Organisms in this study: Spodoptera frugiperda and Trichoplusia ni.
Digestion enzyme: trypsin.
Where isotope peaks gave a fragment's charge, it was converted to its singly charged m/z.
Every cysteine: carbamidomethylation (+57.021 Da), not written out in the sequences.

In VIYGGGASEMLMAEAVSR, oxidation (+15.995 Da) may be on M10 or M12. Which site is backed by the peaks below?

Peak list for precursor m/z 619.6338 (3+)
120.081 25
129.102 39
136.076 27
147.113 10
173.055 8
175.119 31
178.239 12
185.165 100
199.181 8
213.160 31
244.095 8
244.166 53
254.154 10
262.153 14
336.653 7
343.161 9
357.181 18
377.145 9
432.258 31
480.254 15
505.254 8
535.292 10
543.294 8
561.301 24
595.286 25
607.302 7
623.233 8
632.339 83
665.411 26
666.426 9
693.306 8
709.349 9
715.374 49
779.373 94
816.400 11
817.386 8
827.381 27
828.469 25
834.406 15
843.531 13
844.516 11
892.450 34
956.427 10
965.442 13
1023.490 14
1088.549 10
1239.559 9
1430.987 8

y7 at 779.373, y8 at 892.450 and b10 at 965.442: consistent with M12, not with M10. Site: M12. Peptide: VIYGGGASEMLM[+15.9949]AEAVSR.

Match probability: 0.99
Identified fragments: 175.119 is y1, 262.153 is y2, 432.258 is y4, 561.301 is y5, 632.339 is y6, 779.373 is y7, 892.450 is y8, 1023.490 is y9, 1239.559 is y11, 213.160 is b2, 834.406 is b9, 965.442 is b10, 543.294 is y5-H2O, 715.374 is y7-CH4SO, 1088.549 is y10-CH4SO, 816.400 is b9-H2O, 185.165 is a2, 136.076 is immonium Y